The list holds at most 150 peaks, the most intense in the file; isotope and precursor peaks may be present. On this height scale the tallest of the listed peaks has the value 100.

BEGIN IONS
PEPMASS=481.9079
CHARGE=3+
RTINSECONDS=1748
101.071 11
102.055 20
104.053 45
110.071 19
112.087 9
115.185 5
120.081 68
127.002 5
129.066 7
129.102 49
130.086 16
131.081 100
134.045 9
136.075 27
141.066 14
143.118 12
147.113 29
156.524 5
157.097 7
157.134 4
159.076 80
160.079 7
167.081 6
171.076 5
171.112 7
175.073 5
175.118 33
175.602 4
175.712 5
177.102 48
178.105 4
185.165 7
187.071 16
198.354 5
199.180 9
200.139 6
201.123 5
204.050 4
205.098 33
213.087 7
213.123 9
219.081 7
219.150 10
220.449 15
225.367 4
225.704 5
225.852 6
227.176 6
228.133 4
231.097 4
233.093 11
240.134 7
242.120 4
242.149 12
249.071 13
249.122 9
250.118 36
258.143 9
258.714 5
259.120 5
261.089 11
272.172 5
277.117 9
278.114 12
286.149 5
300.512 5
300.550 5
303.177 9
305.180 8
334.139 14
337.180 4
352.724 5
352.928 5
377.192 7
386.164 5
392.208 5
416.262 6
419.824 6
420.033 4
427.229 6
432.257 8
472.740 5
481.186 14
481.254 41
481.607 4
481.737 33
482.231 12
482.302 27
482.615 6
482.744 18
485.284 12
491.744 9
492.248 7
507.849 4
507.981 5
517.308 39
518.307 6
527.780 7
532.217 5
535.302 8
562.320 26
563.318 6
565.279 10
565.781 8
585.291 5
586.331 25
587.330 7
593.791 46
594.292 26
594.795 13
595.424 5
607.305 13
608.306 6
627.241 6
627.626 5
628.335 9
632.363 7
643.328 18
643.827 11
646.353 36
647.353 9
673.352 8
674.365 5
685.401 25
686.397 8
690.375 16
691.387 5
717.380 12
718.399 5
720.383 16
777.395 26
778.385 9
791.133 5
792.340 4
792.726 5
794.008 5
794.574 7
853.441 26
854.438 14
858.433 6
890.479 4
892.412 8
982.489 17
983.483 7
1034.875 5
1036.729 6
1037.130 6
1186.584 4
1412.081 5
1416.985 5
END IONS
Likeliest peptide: SAVGFEYQGKTEK
ID confidence: 0.99
PTMs: none; Calculated mass: 1442.7042 Da; Precursor error: -1.6 ppm; Cleavages seen: 8 of 12; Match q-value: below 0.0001; Source protein: Src substrate cortactin (CTTN, Q14247); Species: Homo sapiens; Observed mass: 1442.702 Da
Fragment assignments: a2+ (131.081), b2+ (159.076), imm. F (120.081), y1-H2O+ (129.102), y10++ (593.791), y1+ (147.113), imm. Y (136.075), y10++ M+1 (594.292), y5+ (562.320), y7+ (853.441), imm. E (102.055), y11++ (643.328), y8+ (982.489), y6+ (690.375), y1-NH3+ (130.086), int. GFE (334.139), b2-H2O+ (141.066), y7+ M+1 (854.438), y10++ M+2 (594.795), imm. Q (101.071), y11++ M+1 (643.827), y9++ (565.279), y8++ (491.744), b3+ (258.143), y6-NH3+ (673.352), y9++ M+1 (565.781), b3-H2O+ (240.134), y8++ M+1 (492.248), b2+ M+1 (160.079), y7++ (427.229), y10+ (1186.584), y6-NH3++ (337.180), int. AVG (228.133)

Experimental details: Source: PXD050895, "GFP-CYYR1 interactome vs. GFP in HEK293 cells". The sample was prepared from Homo sapiens. Sample conditions: strain: HEK293; material: cell lysate; extract: GFP-Trap affinity pull-down. The digest was prepared with trypsin. Setup: Q Exactive HF-X, HCD.